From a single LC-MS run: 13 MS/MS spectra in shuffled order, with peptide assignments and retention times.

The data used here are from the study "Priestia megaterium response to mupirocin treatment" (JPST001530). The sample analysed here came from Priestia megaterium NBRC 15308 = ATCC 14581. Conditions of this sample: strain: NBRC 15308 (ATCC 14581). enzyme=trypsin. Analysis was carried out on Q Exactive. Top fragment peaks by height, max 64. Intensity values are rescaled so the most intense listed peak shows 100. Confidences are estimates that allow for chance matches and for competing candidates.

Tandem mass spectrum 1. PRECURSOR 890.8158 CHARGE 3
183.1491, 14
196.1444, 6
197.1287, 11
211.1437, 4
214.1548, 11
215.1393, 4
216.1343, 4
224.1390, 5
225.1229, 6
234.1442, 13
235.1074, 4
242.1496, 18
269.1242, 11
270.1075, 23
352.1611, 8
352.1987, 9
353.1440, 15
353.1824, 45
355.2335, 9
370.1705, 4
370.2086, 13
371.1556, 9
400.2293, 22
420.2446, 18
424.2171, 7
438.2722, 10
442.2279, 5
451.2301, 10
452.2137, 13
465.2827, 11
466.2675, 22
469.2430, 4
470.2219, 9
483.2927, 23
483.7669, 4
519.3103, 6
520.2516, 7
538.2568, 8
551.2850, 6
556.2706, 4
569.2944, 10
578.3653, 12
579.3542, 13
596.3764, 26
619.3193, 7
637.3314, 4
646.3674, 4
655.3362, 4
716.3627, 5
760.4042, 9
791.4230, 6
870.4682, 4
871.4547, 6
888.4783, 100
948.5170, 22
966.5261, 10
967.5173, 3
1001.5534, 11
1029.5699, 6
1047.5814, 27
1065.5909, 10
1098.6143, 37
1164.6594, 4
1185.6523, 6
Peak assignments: 183.1491 int IP-CO, 211.1437 int IP, 214.1548 a2, 216.1343 y2-H2O, 224.1390 b2-H2O, 225.1229 b2-NH3, 234.1442 y2, 235.1074 int FS, 242.1496 b2, 269.1242 int PGN, 270.1075 int PGD, 352.1987 b3-H2O, 353.1824 b3-NH3, 355.2335 int IQI, 370.1705 int PGNT, 370.2086 b3, 371.1556 int PGDT, 420.2446 y4, 465.2827 b4-H2O, 466.2675 b4-NH3, 469.2430 int PGNTV, 470.2219 int PGDTV, 483.2927 b4, 519.3103 y5, 556.2706 int PGNTVS, 569.2944 int PGDTVV, 578.3653 b5-H2O, 579.3542 b5-NH3, 596.3764 b5, 791.4230 y8, 870.4682 y9-H2O, 871.4547 y9-NH3, 888.4783 y9, 948.5170 b9-H2O, 966.5261 b9, 1001.5534 y10, 1047.5814 b10-H2O, 1065.5909 b10, 1098.6143 y11, 1164.6594 b11, 1185.6523 y12
Best hit: QIQIIPGDTVVFSSSPIPGNTVSVSK 0.99
Retention time: 97.6 min

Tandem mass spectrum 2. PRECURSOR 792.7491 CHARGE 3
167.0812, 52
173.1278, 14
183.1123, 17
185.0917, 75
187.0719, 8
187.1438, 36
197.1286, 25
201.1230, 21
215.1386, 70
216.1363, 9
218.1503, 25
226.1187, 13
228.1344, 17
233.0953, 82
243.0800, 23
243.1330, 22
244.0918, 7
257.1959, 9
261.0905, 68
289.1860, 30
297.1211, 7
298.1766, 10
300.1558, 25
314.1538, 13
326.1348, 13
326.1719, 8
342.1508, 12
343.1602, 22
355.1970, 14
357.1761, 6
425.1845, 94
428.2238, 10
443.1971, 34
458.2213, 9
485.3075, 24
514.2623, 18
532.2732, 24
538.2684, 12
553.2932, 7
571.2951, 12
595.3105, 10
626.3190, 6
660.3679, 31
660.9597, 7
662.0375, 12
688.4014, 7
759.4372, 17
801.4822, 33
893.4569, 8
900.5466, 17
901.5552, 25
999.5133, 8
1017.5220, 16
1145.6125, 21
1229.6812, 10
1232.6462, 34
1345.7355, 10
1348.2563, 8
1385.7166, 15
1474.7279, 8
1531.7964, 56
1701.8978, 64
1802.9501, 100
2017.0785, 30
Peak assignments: 187.0719 int GE, 187.1438 int TL-CO, 197.1286 int TL-H2O, 201.1230 y2-NH3, 215.1386 int TL, 216.1363 int SK, 218.1503 y2, 228.1344 int GIG, 233.0953 a2, 243.0800 b2-H2O, 243.1330 int EL, 244.0918 int NE, 261.0905 b2, 289.1860 y3, 300.1558 int IGE, 342.1508 b3-H2O, 357.1761 int GIGE, 443.1971 b4-H2O, 514.2623 y5-H2O, 532.2732 y5, 660.3679 y6, 759.4372 y7, 893.4569 y17-NH3++, 999.5133 y9-H2O, 1017.5220 y9, 1145.6125 y10, 1232.6462 y11, 1345.7355 y12, 1531.7964 y14, 1701.8978 y16, 1802.9501 y17, 2017.0785 y19
Best hit: EMVTLTGIGELSKEEVKNEAAK 0.99
Retention time: 66.3 min

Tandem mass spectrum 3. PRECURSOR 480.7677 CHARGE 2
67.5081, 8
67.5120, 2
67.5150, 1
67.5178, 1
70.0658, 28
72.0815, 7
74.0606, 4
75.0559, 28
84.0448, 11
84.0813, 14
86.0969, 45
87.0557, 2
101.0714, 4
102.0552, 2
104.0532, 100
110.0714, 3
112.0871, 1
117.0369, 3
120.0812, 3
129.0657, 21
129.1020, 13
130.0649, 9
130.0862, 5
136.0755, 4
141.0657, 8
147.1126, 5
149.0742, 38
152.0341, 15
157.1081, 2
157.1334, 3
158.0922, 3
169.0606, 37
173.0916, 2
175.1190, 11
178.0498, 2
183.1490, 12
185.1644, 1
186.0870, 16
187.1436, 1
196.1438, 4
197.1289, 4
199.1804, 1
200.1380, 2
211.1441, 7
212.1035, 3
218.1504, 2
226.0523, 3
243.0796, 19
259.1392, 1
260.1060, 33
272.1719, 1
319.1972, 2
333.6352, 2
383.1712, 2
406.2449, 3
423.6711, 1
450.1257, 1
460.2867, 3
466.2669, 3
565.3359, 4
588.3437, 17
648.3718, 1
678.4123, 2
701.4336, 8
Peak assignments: 74.0606 T immonium, 84.0448 Q-NH3 immonium, 86.0969 L/I immonium, 101.0714 Q immonium, 104.0532 M immonium, 112.0871 R-NH3 immonium, 129.0657 int GA, 157.1081 y1-H2O, 158.0922 y1-NH3, 175.1190 y1, 243.0796 b2-NH3, 259.1392 y2-NH3, 260.1060 b2, 406.2449 y8-H2O++, 460.2867 y4, 588.3437 y6, 701.4336 y7
Best hit: MQIGAALTR 0.98
Retention time: 38.4 min

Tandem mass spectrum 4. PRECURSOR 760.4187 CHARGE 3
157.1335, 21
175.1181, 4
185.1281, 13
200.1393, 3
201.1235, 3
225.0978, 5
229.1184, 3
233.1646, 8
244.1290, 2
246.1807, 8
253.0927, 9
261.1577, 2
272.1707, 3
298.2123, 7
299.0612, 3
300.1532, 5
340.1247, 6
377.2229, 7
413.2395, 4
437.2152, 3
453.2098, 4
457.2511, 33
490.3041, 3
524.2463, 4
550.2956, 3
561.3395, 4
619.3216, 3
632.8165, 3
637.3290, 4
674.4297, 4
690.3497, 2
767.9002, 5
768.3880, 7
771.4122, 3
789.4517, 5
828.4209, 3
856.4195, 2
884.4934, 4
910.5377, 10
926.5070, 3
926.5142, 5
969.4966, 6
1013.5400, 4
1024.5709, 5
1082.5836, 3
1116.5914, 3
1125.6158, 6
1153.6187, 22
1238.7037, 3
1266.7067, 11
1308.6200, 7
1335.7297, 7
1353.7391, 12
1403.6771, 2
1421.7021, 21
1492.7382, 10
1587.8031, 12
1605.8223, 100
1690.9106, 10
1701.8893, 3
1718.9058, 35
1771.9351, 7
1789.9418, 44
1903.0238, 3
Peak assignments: 157.1335 a2, 185.1281 b2, 201.1235 int LS, 225.0978 int SH, 229.1184 int LD, 246.1807 y2, 253.0927 int HD, 298.2123 b3, 300.1532 int DIA, 340.1247 int SHD, 377.2229 y3, 413.2395 int DIAI, 437.2152 int HDIA, 453.2098 int LSHD, 490.3041 y4, 561.3395 y5, 674.4297 y6, 789.4517 y7, 910.5377 b8, 926.5142 y8, 1013.5400 y9, 1024.5709 b9, 1153.6187 b10, 1238.7037 a11, 1266.7067 b11, 1335.7297 b12-H2O, 1353.7391 b12, 1587.8031 b14-H2O, 1605.8223 b14, 1690.9106 a15, 1701.8893 b15-NH3, 1718.9058 b15, 1771.9351 b16-H2O, 1789.9418 b16, 1903.0238 b17
Best hit: AIILDRVENELSHDIAIMVK 0.99
Retention time: 100.9 min

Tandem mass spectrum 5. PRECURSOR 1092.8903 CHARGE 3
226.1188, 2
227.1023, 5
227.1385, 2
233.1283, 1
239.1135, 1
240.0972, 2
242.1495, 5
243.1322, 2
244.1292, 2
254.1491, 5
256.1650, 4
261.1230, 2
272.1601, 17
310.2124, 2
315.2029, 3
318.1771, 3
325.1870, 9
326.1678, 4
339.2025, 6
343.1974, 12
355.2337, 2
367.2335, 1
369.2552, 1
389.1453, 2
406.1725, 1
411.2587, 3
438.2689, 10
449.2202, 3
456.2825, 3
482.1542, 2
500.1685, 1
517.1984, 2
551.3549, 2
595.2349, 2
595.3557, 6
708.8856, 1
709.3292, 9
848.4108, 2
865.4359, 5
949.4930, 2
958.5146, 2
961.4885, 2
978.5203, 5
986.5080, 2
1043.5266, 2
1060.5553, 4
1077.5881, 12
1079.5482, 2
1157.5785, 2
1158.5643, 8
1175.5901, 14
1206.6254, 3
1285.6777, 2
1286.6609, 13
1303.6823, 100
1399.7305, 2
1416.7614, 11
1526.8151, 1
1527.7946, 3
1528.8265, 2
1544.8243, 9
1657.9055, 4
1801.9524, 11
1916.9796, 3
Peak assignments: 227.1023 int PE, 233.1283 int PY-CO, 242.1495 int IQ, 243.1322 int LE, 244.1292 y2-NH3, 254.1491 b3-H2O, 256.1650 int AAI, 261.1230 int PY, 272.1601 b3, 315.2029 a4, 318.1771 y3, 325.1870 b4-H2O, 339.2025 int QIP, 343.1974 b4, 355.2337 int IQI, 406.1725 int NYQ, 438.2689 b5-H2O, 449.2202 y4, 456.2825 b5, 551.3549 b6-H2O, 595.3557 int PEVLR, 708.8856 y12++, 709.3292 y6, 848.4108 y7-NH3, 865.4359 y7, 961.4885 y8-NH3, 978.5203 y8, 1060.5553 y9-NH3, 1077.5881 y9, 1206.6254 y10, 1285.6777 y11-H2O, 1286.6609 y11-NH3, 1303.6823 y11, 1399.7305 y12-NH3, 1416.7614 y12, 1526.8151 y13-H2O, 1527.7946 y13-NH3, 1544.8243 y13, 1657.9055 y14, 1801.9524 y16, 1916.9796 y17
Best hit: TVAAILENYQQEDGSIQIPEVLRPYMGNK 0.99
Retention time: 100.8 min

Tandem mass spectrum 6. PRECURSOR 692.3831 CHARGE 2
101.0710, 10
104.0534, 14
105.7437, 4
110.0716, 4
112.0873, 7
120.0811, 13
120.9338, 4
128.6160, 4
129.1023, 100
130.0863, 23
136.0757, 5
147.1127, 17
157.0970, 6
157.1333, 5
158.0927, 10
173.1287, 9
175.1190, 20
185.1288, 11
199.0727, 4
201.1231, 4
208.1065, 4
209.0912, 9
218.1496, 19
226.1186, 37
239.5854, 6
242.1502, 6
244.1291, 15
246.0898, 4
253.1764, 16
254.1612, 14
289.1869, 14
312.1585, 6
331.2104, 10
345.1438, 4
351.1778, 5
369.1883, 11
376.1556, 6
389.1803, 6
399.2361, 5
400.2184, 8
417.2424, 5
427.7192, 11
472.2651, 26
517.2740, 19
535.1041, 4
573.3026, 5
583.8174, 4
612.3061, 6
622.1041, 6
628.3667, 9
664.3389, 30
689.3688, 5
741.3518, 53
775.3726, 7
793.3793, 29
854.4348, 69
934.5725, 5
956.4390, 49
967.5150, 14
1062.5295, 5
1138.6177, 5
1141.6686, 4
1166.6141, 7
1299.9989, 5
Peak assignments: 101.0710 Q immonium, 112.0873 R-NH3 immonium, 129.1023 y1-H2O, 130.0863 y1-NH3, 147.1127 y1, 201.1231 y2-NH3, 218.1496 y2, 226.1186 int TAA-H2O, 244.1291 int TAA, 254.1612 b2, 289.1869 y3, 351.1778 b3-H2O, 369.1883 b3, 399.2361 y4-H2O, 400.2184 y4-NH3, 417.2424 y4, 427.7192 b8++, 583.8174 b11++, 612.3061 b6, 741.3518 b7, 854.4348 b8, 967.5150 b9, 1138.6177 a11, 1166.6141 b11
Best hit: RPDTAAEIIQAAK 0.99
Probably mixed in: LADKYEFGEVGR, 2+, precursor 692.35. Ions: 175.1190 y1, 185.1288 b2, 331.2104 y3, 517.2740 y5, 664.3389 y6, 793.3793 y7, 956.4390 y8
Retention time: 36.7 min

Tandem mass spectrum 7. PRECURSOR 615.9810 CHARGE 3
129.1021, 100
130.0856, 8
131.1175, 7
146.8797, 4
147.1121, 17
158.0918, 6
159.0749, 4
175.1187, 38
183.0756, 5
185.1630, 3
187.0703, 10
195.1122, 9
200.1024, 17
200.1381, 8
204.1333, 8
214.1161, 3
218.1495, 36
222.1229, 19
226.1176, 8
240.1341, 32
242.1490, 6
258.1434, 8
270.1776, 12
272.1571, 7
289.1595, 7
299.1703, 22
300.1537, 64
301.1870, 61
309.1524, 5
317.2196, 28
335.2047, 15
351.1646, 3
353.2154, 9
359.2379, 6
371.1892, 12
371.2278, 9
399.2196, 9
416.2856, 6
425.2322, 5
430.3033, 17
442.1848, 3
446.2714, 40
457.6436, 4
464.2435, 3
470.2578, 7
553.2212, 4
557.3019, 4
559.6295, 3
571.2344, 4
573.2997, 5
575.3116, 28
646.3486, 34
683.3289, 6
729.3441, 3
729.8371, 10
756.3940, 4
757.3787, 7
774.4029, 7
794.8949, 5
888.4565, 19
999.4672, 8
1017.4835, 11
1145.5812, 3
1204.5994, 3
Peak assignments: 158.0918 y1-NH3, 175.1187 y1, 240.1341 b2-H2O, 258.1434 b2, 272.1571 int SAL, 353.2154 b3-H2O, 359.2379 y3, 371.2278 b3, 446.2714 y4, 557.3019 y5-H2O, 573.2997 y10++, 575.3116 y5, 646.3486 y6, 683.3289 b6-H2O, 729.3441 y13-H2O++, 729.8371 y13-NH3++, 756.3940 y7-H2O, 757.3787 y7-NH3, 774.4029 y7, 794.8949 y14++, 888.4565 y8, 999.4672 y9-H2O, 1017.4835 y9, 1145.5812 y10
Best hit: EKLQSDKENQAESALR 0.99
Retention time: 18.2 min

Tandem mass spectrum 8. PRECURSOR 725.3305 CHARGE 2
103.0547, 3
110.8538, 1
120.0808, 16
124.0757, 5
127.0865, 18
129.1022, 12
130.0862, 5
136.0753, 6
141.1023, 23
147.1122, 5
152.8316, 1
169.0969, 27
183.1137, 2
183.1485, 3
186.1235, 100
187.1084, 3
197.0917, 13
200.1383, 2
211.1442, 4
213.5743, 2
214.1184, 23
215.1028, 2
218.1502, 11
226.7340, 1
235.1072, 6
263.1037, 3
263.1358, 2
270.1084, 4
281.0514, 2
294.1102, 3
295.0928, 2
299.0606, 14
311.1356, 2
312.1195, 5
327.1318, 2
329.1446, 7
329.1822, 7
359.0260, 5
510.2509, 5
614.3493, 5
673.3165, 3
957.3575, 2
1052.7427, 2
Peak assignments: 120.0808 F immonium, 129.1022 y1-H2O, 130.0862 y1-NH3, 136.0753 Y immonium, 147.1122 y1, 186.1235 a2, 187.1084 int VD-CO, 197.0917 b2-NH3, 200.1383 y2-H2O, 214.1184 b2, 215.1028 int VD, 218.1502 y2, 235.1072 int FS, 263.1037 int DF, 263.1358 int VY, 311.1356 b3-H2O, 312.1195 b3-NH3, 327.1318 int YY, 329.1446 b3, 329.1822 y3-H2O, 510.2509 y4, 673.3165 y5
Best hit: NVDFSDVYYEAK 0.99
Retention time: 67.4 min

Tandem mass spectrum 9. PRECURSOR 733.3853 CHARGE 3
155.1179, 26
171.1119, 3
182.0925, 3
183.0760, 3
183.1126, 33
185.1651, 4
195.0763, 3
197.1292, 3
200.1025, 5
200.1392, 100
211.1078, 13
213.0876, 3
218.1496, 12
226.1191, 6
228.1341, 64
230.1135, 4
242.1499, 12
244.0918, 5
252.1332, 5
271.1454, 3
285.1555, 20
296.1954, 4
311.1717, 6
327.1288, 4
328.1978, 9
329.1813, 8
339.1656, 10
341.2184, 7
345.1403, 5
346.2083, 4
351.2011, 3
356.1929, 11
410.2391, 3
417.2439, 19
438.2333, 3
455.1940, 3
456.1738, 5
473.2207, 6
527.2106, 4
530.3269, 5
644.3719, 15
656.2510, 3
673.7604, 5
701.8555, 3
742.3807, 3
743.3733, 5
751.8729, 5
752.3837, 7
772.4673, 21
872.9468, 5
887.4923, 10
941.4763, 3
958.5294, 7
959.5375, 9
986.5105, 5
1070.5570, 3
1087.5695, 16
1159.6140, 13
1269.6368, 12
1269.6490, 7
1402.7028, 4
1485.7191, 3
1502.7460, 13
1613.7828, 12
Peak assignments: 171.1119 int IG, 200.1025 int QA, 200.1392 a2, 211.1078 b2-NH3, 218.1496 y2, 228.1341 b2, 230.1135 int QT, 242.1499 int LQ, 244.0918 int DQ, 285.1555 b3, 327.1288 int QTD-H2O, 328.1978 y3-H2O, 329.1813 y3-NH3, 339.1656 b4-NH3, 341.2184 int VLQ, 345.1403 int QTD, 346.2083 y3, 356.1929 b4, 417.2439 y4, 438.2333 b5-NH3, 530.3269 y5, 644.3719 y6, 751.8729 y14++, 772.4673 y7, 887.4923 y8, 958.5294 y9, 1087.5695 y10, 1269.6490 y12-NH3, 1485.7191 y14-NH3, 1502.7460 y14, 1613.7828 y15-NH3
Best hit: NIGAVLQTDQAEADKNIAQAK 0.99
Retention time: 53.8 min

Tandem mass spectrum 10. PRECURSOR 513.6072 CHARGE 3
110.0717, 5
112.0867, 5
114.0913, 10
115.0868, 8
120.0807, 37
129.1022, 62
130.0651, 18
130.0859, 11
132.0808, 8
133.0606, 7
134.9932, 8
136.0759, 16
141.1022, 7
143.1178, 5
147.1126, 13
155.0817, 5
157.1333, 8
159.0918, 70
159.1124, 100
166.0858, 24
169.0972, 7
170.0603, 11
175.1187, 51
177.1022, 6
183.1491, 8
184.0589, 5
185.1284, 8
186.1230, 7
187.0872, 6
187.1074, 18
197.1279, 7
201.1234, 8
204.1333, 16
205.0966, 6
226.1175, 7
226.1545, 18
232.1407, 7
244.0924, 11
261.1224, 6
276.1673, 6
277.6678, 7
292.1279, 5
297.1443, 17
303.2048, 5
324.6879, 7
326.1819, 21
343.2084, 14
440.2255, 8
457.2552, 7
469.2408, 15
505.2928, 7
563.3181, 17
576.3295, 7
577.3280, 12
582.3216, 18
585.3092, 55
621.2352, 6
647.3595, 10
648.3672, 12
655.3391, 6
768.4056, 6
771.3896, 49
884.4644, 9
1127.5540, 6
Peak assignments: 112.0867 R-NH3 immonium, 159.0918 W immonium, 159.1124 a2, 169.0972 b2-H2O, 175.1187 y1, 187.1074 b2, 197.1279 int VP, 226.1545 int PK, 244.0924 int NE, 326.1819 y3-NH3, 343.2084 y3, 440.2255 y4-NH3, 457.2552 y4, 469.2408 b8-NH3++, 582.3216 int PKNEI, 585.3092 y6, 655.3391 b6, 768.4056 int PKNEIW, 771.3896 y7, 884.4644 y8, 1127.5540 y10
Best hit: SVPKNEIWAGNPAR 0.99
Retention time: 29.3 min

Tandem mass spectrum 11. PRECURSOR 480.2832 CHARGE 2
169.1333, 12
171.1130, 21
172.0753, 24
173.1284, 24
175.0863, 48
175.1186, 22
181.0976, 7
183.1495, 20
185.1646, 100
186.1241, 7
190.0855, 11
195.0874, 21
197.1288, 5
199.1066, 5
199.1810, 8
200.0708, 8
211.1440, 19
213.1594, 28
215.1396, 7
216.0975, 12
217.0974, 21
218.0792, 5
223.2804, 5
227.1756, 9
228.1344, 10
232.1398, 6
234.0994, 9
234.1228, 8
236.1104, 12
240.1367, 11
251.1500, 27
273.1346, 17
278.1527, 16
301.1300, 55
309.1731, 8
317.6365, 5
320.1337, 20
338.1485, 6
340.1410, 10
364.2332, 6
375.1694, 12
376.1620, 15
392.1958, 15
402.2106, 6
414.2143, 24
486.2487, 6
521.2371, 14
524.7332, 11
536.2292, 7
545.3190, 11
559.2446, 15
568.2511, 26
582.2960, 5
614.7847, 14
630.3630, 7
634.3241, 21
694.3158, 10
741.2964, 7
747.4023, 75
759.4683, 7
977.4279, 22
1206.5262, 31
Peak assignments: 185.1646 a2, 213.1594 b2, 278.1527 y2, 375.1694 y3-NH3, 392.1958 y3, 521.2371 y4, 634.3241 y5, 747.4023 y6
Best hit: IVLLENMK 0.99
Retention time: 54.6 min

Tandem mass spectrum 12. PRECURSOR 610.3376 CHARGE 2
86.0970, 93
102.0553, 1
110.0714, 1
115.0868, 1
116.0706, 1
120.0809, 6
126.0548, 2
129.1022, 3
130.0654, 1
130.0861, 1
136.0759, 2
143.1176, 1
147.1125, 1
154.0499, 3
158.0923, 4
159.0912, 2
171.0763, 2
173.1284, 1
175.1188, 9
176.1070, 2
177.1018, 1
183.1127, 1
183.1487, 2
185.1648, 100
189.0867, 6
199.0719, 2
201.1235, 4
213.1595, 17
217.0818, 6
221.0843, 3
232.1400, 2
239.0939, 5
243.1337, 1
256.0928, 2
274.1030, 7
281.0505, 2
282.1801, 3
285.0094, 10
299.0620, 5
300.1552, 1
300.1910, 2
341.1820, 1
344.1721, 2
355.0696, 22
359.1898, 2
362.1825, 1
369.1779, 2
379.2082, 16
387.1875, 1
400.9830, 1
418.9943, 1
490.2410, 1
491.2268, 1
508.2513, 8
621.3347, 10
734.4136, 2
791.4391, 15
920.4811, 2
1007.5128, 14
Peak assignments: 86.0970 L/I immonium, 102.0553 E immonium, 120.0809 F immonium, 158.0923 y1-NH3, 173.1284 int IS-CO, 175.1188 y1, 183.1127 int IS-H2O, 185.1648 a2, 189.0867 int SE-CO, 199.0719 int SE-H2O, 201.1235 int IS, 213.1595 b2, 217.0818 int SE, 243.1337 int LE, 256.0928 int SEG-H2O, 274.1030 int SEG, 282.1801 b3-H2O, 300.1552 int EGL, 300.1910 b3, 362.1825 y3-NH3, 379.2082 y3, 387.1875 int ISEG, 490.2410 y4-H2O, 491.2268 y4-NH3, 508.2513 y4, 621.3347 y5, 734.4136 y6, 791.4391 y7, 920.4811 y8, 1007.5128 y9
Best hit: VISEGLLEGFR 0.99
Retention time: 79.1 min

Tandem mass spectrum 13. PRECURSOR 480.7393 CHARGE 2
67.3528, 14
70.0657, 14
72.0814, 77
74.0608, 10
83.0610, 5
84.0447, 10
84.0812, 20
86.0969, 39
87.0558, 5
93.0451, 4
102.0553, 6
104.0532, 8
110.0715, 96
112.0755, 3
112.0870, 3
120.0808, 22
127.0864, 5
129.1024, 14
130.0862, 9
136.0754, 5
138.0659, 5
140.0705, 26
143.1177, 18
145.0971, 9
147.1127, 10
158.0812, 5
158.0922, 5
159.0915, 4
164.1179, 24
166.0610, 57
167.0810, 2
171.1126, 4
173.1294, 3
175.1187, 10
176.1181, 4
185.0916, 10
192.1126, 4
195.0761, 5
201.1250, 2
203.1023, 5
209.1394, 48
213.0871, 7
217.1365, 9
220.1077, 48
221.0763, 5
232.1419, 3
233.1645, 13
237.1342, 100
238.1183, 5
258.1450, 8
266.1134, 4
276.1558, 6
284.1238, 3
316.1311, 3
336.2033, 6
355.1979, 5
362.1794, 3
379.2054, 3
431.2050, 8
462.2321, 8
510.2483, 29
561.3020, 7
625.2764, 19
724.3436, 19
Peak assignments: 72.0814 V immonium, 104.0532 M immonium, 110.0715 H immonium, 112.0870 R-NH3 immonium, 120.0808 F immonium, 158.0922 y1-NH3, 175.1187 y1, 209.1394 a2, 232.1419 y2, 237.1342 b2, 336.2033 b3, 362.1794 y3-NH3, 379.2054 y3, 431.2050 y7++, 510.2483 y4, 625.2764 y5, 724.3436 y6
Best hit: VHVDMFGR 0.99
Retention time: 32.0 min